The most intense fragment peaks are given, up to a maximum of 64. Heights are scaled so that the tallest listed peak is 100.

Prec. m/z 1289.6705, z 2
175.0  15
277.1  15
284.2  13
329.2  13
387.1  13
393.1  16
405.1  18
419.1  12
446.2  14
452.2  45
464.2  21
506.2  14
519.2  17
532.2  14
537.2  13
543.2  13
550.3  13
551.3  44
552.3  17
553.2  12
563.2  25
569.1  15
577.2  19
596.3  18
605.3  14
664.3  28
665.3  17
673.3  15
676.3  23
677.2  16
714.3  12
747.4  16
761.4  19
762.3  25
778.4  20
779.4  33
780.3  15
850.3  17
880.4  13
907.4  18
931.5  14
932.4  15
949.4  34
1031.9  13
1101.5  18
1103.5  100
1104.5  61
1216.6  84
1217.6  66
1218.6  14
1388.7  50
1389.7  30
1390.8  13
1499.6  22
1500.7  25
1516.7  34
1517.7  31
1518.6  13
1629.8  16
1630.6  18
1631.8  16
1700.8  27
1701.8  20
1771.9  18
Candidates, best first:
1. VATQYLMAAIQGDLPVENLVNYR (confidence 99%)
PTMs: none | Theoretical neutral mass: 2577.3261 Da | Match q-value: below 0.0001 | Organism: Trichodesmium erythraeum | Stretches of unproven order: V1-Y5, G12-D13, P15-V16, N21-Y22
Peak identities: 1103.5 is y9 | 1216.6 is y10 | 1217.6 is y10 iso1 | 1104.5 is y9 iso1 | 1388.7 is y12 | 452.2 is y3 | 551.3 is y4 | 949.4 is b9 | 1516.7 is y13 | 779.4 is a7 | 1517.7 is y13 iso1 | 1389.7 is y12 iso1 | 664.3 is y5 | 1700.8 is y15 | 563.2 is b5 | 676.3 is b6 | 778.4 is y6 | 1701.8 is y15 iso1 | 761.4 is y6-NH3 | 1771.9 is y16 | 1630.6 is y14 iso1 | 907.4 is y7 | 850.3 is a8 | 552.3 is y4 iso1 | 1629.8 is y14 | 932.4 is b9-NH3 | 175.0 is y1 | 931.5 is b9-H2O

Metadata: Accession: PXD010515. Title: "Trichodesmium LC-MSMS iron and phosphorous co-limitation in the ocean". This sample is of Trichodesmium erythraeum IMS101 origin. Conditions of this sample: strain: IMS101. Digestion: trypsin. MS instrument: Orbitrap Fusion. Low-resolution MS/MS; allow 0.5 m/z on fragment masses.